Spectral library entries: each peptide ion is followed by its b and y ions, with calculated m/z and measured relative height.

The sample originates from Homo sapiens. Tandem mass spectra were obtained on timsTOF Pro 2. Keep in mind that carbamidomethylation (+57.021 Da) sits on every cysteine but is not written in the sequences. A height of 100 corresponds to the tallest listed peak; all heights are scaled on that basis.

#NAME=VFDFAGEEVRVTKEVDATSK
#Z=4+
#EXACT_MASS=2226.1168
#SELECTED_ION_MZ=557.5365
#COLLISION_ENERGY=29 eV
                m/z  relative abundance                 ion
-----------------------------------------------------------
            234.145                  64                  y2
            335.193                  59                  y3
            509.239                  46                  b4
            521.257                  35                  y5
            617.344                 100               y11²⁺
            620.325                  40                  y6
            625.314                  62               b11²⁺
            731.399                  51               y13²⁺
            739.886                  74               b13²⁺
            749.368                  60                  y7
            795.920                  54               y14²⁺
            804.407                  26               b14²⁺
            824.431                   6               y15²⁺
            859.950                  93               y16²⁺
            933.484                  47               y17²⁺
            990.997                  36               y18²⁺
           1077.579                  41                 y10
//

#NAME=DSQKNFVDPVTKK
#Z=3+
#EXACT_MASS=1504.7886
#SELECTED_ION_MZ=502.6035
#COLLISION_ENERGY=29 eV
                m/z  relative abundance                 ion
-----------------------------------------------------------
            286.692                  22                y5²⁺
            376.255                  22                  y3
            467.717                  15                b8²⁺
            475.324                  34                  y4
            572.377                 100                  y5
            573.263                  14                  b5
            680.349                  14               b12²⁺
            933.540                   6                  y8
            934.427                  36                  b8
           1130.548                  11                 b10
//

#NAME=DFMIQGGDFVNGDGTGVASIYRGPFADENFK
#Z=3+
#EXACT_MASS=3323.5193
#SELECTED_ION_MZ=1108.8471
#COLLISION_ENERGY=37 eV
                m/z  relative abundance                 ion
-----------------------------------------------------------
            394.143                  56                  b3
            408.224                  60                  y3
            507.227                  80                  b4
            635.286                  72                  b5
            672.323                  86               y11²⁺
            692.307                  28                  b6
            728.865                  83               y12²⁺
            749.329                  97                  b7
            807.899                  81               y14²⁺
            864.356                  54                  b8
            967.452                  70                  y8
           1011.424                  54                  b9
           1051.003                 100               y20²⁺
           1108.024                  82               y21²⁺
           1110.492                  50                 b10
           1157.559                  67               y22²⁺
           1231.093                  72               y23²⁺
           1301.605                  42               b25²⁺
           1317.117                  76               y25²⁺
           1345.628                  38               y26²⁺
           1409.657                  79               y27²⁺
           1466.199                  88               y28²⁺
//

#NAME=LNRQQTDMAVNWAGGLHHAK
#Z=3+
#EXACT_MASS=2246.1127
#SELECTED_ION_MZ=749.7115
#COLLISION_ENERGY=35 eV
                m/z  relative abundance                 ion
-----------------------------------------------------------
            355.209                  66                  y3
            428.717                  55                b7²⁺
            488.759                  59                y9²⁺
            492.268                  46                  y4
            494.237                  64                b8²⁺
            529.756                  78                b9²⁺
            545.781                  66               y10²⁺
            579.290                  44               b10²⁺
            595.315                  74               y11²⁺
            605.352                  56                  y5
            636.312                  56               b11²⁺
            640.353                  45                  b5
            662.373                  66                  y6
            696.354                  65               y13²⁺
            719.395                 100                  y7
            729.351                  45               b12²⁺
            741.400                  24                  b6
            753.867                  11               y14²⁺
            790.432                  46                  y8
            793.381                  41               b14²⁺
            821.891                  41               b15²⁺
            856.427                  46                  b7
            946.963                  13               b17²⁺
            976.511                  39                  y9
            987.468                  40                  b8
           1058.505                  36                  b9
           1090.554                  41                 y10
           1157.573                  45                 b10
           1189.623                  51                 y11
           1260.660                  26                 y12
           1271.616                  42                 b11
//